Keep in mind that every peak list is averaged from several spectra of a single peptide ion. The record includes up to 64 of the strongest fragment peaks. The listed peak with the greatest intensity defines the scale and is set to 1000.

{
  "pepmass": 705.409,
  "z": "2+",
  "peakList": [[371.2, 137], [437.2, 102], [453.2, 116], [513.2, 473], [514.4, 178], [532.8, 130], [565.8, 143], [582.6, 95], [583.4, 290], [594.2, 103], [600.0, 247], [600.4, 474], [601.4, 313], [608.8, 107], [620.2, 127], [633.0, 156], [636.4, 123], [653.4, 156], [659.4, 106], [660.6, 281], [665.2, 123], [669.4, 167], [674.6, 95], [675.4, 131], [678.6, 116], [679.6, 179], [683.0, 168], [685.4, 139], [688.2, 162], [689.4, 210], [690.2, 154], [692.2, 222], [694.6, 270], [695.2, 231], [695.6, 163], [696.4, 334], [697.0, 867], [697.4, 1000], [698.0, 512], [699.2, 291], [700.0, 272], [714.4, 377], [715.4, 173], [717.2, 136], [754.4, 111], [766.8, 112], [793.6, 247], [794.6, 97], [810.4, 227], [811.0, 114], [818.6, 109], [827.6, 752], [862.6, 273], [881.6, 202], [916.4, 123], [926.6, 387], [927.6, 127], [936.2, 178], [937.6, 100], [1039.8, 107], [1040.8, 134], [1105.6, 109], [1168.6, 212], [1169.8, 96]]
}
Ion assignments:
513.2  y5
600.4  y6 +S
714.4  y7 +N
827.6  y8 +L
926.6  y9 +V
1039.8  y10 +L
1168.6  y11 +E
371.2  b3 +LQE
583.4  b5 +LV
810.4  b7 or y8-NH3
715.4  y7 isotope
927.6  y9 isotope
Call: LQELVLNSPLGAR
Match probability: 99%
Molecular formula: C62H108N18O19 | Calculated monoisotopic mass: 1408.8038 Da | Matched intensity: 26% | Stretches of unproven order: L1-Q2, P9-R13

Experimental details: In terms of species, the sample is from Danio rerio. Acquired with CID fragmentation. Fragment masses are of low resolution, good to about 0.5 m/z.